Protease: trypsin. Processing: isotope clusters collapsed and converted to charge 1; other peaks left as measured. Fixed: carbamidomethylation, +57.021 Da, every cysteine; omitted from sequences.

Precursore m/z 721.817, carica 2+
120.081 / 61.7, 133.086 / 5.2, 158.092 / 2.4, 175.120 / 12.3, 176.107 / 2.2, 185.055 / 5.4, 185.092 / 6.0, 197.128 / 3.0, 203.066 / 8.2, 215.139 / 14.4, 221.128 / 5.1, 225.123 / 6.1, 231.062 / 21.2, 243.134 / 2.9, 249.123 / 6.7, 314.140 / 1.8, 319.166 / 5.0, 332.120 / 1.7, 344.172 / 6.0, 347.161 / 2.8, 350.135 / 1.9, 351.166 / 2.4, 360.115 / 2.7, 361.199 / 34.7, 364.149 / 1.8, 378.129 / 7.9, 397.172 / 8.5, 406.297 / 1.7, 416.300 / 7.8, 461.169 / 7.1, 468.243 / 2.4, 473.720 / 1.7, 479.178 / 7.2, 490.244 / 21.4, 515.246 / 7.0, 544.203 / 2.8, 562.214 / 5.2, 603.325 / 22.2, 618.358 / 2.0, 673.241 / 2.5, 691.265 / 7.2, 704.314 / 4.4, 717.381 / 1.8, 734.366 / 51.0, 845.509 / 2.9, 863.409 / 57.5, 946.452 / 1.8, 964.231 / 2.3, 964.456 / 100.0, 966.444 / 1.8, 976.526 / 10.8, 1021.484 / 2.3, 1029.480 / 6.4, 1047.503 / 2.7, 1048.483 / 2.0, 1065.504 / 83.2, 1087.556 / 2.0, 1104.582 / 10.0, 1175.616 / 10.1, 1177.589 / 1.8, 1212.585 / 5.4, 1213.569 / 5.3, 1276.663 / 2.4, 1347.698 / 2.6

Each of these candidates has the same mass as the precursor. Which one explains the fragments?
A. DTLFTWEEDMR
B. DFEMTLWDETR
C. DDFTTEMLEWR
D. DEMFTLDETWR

The answer is C. The number of matched b and y ions is 1 for A, 1 for B, 12 for C and 2 for D.

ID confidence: 0.99
Labelled peaks:
immonium F 120.081
y1-NH3 158.092
y1 175.120
a2 203.066
internal-LE-CO 215.139
internal-FT-CO 221.128
internal-LE-H2O 225.123
b2 231.062
internal-LE 243.134
internal-FT 249.123
y2-NH3 344.172
a3 350.135
b3-H2O 360.115
y2 361.199
internal-DFT 364.149
b3 378.129
b4-H2O 461.169
b4 479.178
y3 490.244
b5-H2O 562.214
y4 603.325
y5 734.366
y6 863.409
y7-H2O 946.452
y7 964.456
y8-H2O 1047.503
y8-NH3 1048.483
y8 1065.504
y9 1212.585